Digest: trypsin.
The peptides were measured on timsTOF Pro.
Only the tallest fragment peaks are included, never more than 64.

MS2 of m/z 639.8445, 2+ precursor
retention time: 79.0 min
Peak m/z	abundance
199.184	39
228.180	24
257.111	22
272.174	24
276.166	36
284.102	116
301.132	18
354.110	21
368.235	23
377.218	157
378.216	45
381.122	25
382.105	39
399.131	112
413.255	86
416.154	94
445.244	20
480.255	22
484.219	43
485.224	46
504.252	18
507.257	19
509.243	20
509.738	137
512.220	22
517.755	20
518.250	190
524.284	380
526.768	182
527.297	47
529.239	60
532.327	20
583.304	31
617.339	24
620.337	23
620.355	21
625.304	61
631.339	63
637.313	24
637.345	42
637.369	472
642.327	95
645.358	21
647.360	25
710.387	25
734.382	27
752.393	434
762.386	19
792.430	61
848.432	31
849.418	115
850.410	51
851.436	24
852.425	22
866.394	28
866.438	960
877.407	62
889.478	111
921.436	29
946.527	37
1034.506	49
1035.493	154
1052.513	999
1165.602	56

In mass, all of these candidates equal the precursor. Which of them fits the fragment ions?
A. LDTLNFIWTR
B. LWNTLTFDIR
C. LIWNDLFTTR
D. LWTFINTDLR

C fits best. The counts of b and y ions that match are 3 for A, 2 for B, 13 for C and 2 for D.

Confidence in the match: 0.99
Ions assigned: 276.17 [y_2], 377.22 [y_3], 524.28 [y_4], 637.37 [y_5], 752.39 [y_6], 866.44 [y_7], 1052.51 [y_8], 526.77 [y_8^2], 1165.60 [y_9], 583.30 [y_9^2], 413.26 [b_3], 527.30 [b_4], 642.33 [b_5], 507.26 [y_4-NH3], 620.34 [y_5-NH3], 734.38 [y_6-H2O], 848.43 [y_7-H2O], 849.42 [y_7-NH3], 1034.51 [y_8-H2O], 1035.49 [y_8-NH3], 517.76 [y_8-H2O^2], 518.25 [y_8-NH3^2], 625.30 [b_5-NH3], 199.18 [a_2], 631.34 [precursor-NH3^2], 301.13 [int WN], 529.24 [int IWND]